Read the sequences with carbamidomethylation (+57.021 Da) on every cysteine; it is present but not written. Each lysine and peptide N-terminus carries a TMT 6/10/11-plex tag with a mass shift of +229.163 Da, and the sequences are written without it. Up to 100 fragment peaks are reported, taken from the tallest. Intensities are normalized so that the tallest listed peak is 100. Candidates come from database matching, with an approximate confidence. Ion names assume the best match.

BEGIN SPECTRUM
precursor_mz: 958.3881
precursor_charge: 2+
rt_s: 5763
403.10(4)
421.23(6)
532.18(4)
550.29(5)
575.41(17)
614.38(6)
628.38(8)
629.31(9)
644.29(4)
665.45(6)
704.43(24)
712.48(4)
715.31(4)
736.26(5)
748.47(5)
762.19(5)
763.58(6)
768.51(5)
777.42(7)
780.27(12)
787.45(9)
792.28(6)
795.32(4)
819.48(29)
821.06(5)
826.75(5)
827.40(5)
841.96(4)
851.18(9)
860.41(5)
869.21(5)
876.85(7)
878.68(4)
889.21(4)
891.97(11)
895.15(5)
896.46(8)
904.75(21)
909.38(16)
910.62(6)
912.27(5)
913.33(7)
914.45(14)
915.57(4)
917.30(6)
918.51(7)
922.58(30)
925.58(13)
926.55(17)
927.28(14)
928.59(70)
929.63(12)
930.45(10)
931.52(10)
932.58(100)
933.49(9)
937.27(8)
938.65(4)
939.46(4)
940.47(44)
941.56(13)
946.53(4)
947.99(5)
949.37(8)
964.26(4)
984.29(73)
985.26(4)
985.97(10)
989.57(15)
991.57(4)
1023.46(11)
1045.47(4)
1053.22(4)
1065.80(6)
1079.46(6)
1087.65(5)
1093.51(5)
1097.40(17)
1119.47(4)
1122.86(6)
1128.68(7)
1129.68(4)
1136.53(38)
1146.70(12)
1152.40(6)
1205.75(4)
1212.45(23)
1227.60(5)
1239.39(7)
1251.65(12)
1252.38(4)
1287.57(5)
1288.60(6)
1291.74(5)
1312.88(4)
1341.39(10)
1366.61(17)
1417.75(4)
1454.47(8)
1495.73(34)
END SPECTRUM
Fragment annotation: 421.23 is y4; 550.29 is y5; 780.27 is y7; 927.28 is y8; 984.29 is y9; 1097.40 is y10; 1212.45 is y11; 1341.39 is y12; 1454.47 is y13; 575.41 is b3; 704.43 is b4; 819.48 is b5; 932.58 is b6; 989.57 is b7; 1136.53 is b8; 1251.65 is b9; 1366.61 is b10; 1495.73 is b11; 532.18 is y5-H2O; 762.19 is y7-H2O; 909.38 is y8-H2O; 1079.46 is y10-H2O; 914.45 is b6-H2O; 949.37 is precursor-H2O++; 933.49 is b6 isotope; 985.26 is y9 isotope
Assignment: TMLEDLGM[Oxidation]DDEGDDD (prob. 99%)
Modifications: oxidation on M8 | Molecular formula: C72[13C]4H119N16[15N]O36S2 | Mass error: +3.5 ppm | Matched intensity: 46% | Bonds covered: 10 of 14 | Organism: Homo sapiens | Neutral mass: 1914.762 Da | Cleavage: one end was not made by the enzyme | Order taken from the database: T1-M2, G12-D15

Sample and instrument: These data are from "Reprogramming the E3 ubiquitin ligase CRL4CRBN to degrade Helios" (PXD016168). Sample from Homo sapiens. Conditions of this sample: run type: fraction series; strain: Jurkat; material: cells; health: T-cell acute lymphoblastic leukemia cell line; time: 4 hours; tmt channels: vehicle (DMSO) x3, ALV1 1 µM, ALV2 1 µM; fraction: 23. Proteins were subjected to digestion with trypsin. Mass spectrometer: Orbitrap Fusion Lumos. Fragmentation method: CID. Fragment tolerance: 0.5 m/z.